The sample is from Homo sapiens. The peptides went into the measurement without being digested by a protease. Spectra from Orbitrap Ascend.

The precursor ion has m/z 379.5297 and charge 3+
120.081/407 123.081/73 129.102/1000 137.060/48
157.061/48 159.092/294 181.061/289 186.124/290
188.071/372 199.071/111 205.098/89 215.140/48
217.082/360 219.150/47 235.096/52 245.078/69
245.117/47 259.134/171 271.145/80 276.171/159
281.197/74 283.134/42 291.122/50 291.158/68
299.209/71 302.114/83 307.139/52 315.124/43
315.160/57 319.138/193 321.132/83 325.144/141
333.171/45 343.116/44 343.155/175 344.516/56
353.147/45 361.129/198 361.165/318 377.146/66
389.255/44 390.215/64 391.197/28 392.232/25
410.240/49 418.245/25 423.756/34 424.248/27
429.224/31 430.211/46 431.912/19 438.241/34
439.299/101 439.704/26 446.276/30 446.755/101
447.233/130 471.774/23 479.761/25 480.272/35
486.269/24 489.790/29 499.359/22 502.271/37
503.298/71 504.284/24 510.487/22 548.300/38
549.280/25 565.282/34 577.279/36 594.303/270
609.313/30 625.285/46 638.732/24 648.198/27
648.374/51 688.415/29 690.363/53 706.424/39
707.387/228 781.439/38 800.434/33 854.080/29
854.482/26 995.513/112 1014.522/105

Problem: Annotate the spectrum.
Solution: imm. F at 120.081; a2 at 217.082; imm. W at 159.092; y4 at 594.303; y5 at 707.387; y2 at 319.138; y3 at 447.233; y7²⁺ at 446.755; y1 at 205.098; y2-NH3 at 302.114; internal IFKN at 503.298; internal GKI at 299.209; b2 at 245.078; internal FKN at 390.215; y5-NH3 at 690.363; y3-NH3 at 430.211; internal KIF at 389.255; y8-H2O²⁺ at 502.271; y4-NH3 at 577.279; y7-NH3²⁺ at 438.241; b7-H2O at 800.434; y3-H2O at 429.224; internal GKIF at 446.276; y6²⁺ at 418.245

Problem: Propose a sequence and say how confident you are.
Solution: DEGKIFKNW 0.99